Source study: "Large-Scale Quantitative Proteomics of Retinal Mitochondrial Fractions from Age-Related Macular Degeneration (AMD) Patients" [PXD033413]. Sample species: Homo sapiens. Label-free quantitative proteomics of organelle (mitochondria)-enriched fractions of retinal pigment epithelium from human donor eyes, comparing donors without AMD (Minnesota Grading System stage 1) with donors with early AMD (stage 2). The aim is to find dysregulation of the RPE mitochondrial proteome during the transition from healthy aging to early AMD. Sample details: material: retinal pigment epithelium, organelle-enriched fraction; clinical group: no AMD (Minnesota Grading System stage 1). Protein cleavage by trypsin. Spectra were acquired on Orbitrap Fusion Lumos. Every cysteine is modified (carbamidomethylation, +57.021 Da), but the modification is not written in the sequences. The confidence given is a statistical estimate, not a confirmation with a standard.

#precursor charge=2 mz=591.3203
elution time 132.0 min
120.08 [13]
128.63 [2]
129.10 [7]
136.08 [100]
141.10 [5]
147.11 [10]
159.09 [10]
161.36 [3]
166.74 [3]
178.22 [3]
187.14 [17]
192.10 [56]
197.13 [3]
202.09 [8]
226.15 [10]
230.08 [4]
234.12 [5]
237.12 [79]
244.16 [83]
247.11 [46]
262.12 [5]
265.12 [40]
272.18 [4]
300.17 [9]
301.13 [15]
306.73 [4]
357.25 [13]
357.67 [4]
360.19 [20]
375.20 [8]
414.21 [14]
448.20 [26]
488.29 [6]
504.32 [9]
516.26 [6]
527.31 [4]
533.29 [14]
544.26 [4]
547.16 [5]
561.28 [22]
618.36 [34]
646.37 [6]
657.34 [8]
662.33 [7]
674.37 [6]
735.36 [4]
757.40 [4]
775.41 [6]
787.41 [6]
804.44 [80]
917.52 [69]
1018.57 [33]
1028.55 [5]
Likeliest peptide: YTLWNFLPK
How sure: confident
Mods: none | Elemental formula: C60H84N12O13 | Intensity explained: 80% | Bonds covered: 8 of 8 | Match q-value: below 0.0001 | Source protein: Phospholipid-transporting ATPase IG (ATP11C, Q8NB49) | Residues: 53-61 | Species: Homo sapiens | Order not shown by the fragments: none
Annotated peaks: {"imm(Y)": 136.08, "y2": 244.16, "y6": 804.44, "a2": 237.12, "y7": 917.52, "b2-H2O": 247.11, "b2": 265.12, "y5": 618.36, "y8": 1018.57, "internal-WNF": 448.20, "internal-LWNF": 561.28, "b3-H2O": 360.19, "internal-WN": 301.13, "internal-LWN": 414.21, "y3": 357.25, "imm(F)": 120.08, "y2-H2O": 226.15, "imm(W)": 159.09, "y1": 147.11, "internal-LW": 300.17, "y4": 504.32, "internal-NFL": 375.20, "y1-H2O": 129.10, "y6-NH3": 787.41, "internal-NF-CO": 234.12, "internal-NF": 262.12, "internal-LW-CO": 272.18}